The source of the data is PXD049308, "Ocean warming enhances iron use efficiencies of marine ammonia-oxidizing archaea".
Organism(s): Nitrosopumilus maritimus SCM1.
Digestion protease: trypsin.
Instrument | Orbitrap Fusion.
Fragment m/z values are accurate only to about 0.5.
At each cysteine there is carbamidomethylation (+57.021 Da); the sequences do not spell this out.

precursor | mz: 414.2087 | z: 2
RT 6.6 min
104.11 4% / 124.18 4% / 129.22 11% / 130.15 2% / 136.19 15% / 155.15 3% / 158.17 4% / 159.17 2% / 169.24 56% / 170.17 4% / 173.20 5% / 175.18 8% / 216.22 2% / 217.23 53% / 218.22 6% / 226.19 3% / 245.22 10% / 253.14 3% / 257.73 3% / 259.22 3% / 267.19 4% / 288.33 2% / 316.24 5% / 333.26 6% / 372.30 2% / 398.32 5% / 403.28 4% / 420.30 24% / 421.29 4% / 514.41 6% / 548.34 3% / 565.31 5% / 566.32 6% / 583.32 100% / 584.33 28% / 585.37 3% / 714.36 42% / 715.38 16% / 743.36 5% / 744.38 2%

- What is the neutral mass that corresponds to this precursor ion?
  From (m/z − 1.00728) × 2 we get 826.403 Da.

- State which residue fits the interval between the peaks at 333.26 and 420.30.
  The residue matching the gap of 87.04 is serine (S), residue mass 87.03.

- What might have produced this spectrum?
  1) IMYSGTR, probability 0.99

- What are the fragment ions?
  175.18: y1, 333.26: y3, 420.30: y4, 583.32: y5, 714.36: y6, 245.22: b2, 158.17: y1-NH3, 259.22: y2-NH3, 316.24: y3-NH3, 403.28: y4-NH3, 565.31: y5-H2O, 566.32: y5-NH3, 217.23: a2, 104.11: immonium M, 136.19: immonium Y, 421.29: y4 M+1, 584.33: y5 M+1, 715.38: y6 M+1

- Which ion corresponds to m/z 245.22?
  m/z 245.22 is assigned as b2, that is, the first 2 residues (IM), charge 1+.

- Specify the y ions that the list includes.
  y1, y3, y4, y5 and y6.